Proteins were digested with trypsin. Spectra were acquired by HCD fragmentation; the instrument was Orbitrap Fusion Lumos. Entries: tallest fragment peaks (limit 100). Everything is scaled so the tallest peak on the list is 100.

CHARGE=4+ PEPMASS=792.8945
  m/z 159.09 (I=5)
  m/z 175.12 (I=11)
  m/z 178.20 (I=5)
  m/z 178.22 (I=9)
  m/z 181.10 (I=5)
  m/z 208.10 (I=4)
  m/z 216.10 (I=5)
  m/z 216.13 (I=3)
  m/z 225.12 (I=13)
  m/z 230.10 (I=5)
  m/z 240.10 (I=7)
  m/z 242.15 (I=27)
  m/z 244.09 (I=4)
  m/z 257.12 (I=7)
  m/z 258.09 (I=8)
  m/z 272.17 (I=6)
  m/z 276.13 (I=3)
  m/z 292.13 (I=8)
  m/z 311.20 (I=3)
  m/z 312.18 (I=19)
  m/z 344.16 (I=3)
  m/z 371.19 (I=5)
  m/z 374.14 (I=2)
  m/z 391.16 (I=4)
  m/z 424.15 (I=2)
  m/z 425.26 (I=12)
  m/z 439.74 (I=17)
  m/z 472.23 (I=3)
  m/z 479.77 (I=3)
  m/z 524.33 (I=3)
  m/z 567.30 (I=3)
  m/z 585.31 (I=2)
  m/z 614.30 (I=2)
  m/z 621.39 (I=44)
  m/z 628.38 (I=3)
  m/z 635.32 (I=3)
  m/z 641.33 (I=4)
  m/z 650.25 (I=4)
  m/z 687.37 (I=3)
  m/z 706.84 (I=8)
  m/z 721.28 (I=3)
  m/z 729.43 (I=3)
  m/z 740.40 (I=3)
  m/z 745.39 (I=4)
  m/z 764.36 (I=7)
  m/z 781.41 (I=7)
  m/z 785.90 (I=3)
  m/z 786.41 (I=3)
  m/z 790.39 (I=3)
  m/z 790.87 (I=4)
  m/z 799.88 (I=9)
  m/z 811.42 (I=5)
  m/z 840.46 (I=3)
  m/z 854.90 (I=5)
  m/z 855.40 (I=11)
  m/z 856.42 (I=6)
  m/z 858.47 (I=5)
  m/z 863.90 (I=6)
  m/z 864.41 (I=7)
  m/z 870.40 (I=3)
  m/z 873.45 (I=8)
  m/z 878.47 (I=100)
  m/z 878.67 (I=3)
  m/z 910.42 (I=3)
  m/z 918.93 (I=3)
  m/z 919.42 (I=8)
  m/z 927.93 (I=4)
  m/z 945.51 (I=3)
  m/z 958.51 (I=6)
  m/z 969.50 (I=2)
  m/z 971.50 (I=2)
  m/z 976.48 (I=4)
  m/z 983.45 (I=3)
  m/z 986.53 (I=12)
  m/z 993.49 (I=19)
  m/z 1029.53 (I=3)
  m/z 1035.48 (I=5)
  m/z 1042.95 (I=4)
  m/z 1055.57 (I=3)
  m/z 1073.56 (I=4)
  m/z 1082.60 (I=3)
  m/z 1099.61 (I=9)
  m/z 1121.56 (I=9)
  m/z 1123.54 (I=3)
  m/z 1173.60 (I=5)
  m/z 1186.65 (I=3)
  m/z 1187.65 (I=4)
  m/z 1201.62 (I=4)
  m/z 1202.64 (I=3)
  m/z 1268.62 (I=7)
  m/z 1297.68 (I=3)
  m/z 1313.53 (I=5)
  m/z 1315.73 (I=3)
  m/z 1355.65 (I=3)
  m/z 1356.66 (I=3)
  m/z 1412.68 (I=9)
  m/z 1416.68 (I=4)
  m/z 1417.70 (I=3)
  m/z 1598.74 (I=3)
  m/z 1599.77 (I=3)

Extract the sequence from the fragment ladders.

A neutral mass of 3167.549 Da follows from the precursor at m/z 792.8945 with charge 4+.

y-ion series, C-terminus onward, starting at 19.018 (water plus a proton):
y1 175.12: +156.10 = R
y2 312.18: +137.06 = H
y3 425.26: +113.08 = L/I
y4 524.33: +99.07 = V
y5 621.39: +97.06 = P
y6 781.41: +160.02 = C(+57.02)
y7 878.47: +97.06 = P
y8 993.49: +115.02 = D
y9 1121.56: +128.07 = Q
y10 1268.62: +147.06 = F
y11 1355.65: +87.03 = S
y12 1412.68: +57.03 = G
y? 1598.74: +186.06 = a gap consistent with W, or A + D, or E + G
From the final y ion to the whole peptide (MH+): 1569.82 = a gap that this step does not resolve

The b series is read from the N-terminus and starts from a proton (1.007):
b2 242.15: +241.14 = a gap consistent with L/I + Q
b3 371.19: +129.04 = E
b? 687.37: +316.18 = a gap that this step does not resolve
b? 873.45: +186.08 = W
b? 986.53: +113.08 = L/I
b? 1099.61: +113.08 = L/I
b? 1186.65: +87.04 = S

Joining the ladders at b 1186.65 and y 1598.74: 384.17 = a gap that this step does not resolve

Result: (241.14 Da)E(316.18 Da)WLLS(384.17 Da)(186.06 Da)GSFQDPC[+57.0215]PVLHR, incomplete where a mass is shown. Mass does not tell L from I, so L stands for either.

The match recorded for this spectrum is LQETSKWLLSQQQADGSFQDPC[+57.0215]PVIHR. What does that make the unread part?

LQ weighs 241.143, for the gap of 241.14.
TSK weighs 316.175, for the gap of 316.18.
QQQ weighs 384.176, for the gap of 384.17.
AD weighs 186.064, for the gap of 186.06.
Total: 3167.546 Da calculated, 3167.549 Da from the precursor.

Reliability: high
Matched peaks: y7 (878.47) | y5 (621.39) | b2 (242.15) | y8 (993.49) | y2 (312.18) | y7^2 (439.74) | b2-17 (225.12) | y3 (425.26) | b8 (986.53) | y1 (175.12) | y15-17^2 (855.40) | b9 (1099.61) | y14^2 (799.88) | y9 (1121.56) | y12 (1412.68) | y12^2 (706.84) | int(PC[+57.0215]) (258.09) | b7 (873.45) | y16-17^2 (919.42) | y13^2 (764.36) | int(QQ) (257.12) | y15^2 iso1 (864.41) | y6 (781.41) | y10 (1268.62) | b7-17 (856.42) | y15^2 (863.90) | y15-18^2 (854.90) | y18^2 (1035.48) | int(SQ) (216.10) | imm W (159.09) | b3 (371.19) | int(PC[+57.0215]-28) (230.10) | int(QD) (244.09) | int(FQD) (391.16) | y16^2 (927.93) | y25^3 (976.48) | y14-18^2 (790.87) | b10 iso1 (1187.65) | int(SK) (216.13) | y14 (1598.74) | y16-18^2 (918.93) | y17-17^2 (983.45) | b11-17 (1297.68) | b10 (1186.65) | int(SQQ) (344.16) | y11 iso1 (1356.66) | b6 (687.37) | y11 (1355.65) | int(FQ) (276.13) | y5^2 (311.20) | y4 (524.33) | b8-17 (969.50) | b10-17^2 (585.31)
Another precursor seems to contribute: YQEDTC[+57.0215]YGDAGSAFAVHDLEK, charge 3, m/z 792.68; its peaks: b2 (292.13) | y5 (641.33) | y6 (740.40) | y9 (1029.53) | y11 (1173.60) | y14 (1416.68)